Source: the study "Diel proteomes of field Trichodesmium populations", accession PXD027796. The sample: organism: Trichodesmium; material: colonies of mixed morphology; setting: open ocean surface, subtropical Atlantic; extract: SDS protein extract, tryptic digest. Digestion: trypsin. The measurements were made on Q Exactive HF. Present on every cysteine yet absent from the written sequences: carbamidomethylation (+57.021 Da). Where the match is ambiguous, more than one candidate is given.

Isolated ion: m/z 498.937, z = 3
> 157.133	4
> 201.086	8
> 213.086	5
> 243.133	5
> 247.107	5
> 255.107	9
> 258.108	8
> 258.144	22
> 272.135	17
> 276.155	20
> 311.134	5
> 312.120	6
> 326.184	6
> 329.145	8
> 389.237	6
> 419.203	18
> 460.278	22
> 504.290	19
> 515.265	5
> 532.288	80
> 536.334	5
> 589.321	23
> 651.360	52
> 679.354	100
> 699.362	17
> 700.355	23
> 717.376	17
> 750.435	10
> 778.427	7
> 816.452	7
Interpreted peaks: 276.16 = y2, 389.24 = y3, 460.28 = y4, 589.32 = y5, 717.38 = y6, 816.45 = y7, 272.14 = b2, 419.20 = b3, 532.29 = b4, 679.35 = b5, 778.43 = b6, 258.14 = y2-H2O, 699.36 = y6-H2O, 700.36 = y6-NH3, 255.11 = b2-NH3, 515.27 = b4-NH3, 504.29 = a4, 651.36 = a5, 201.09 = int. EA, 243.13 = int. IE, 258.11 = int. QE, 311.13 = int. QEA-H2O, 329.15 = int. QEA
Candidate sequences:
1) DRFLFVQEAIEK (0.99)
Measured neutral mass: 1493.789 Da; Order not shown by the fragments: D1-R2, E11-K12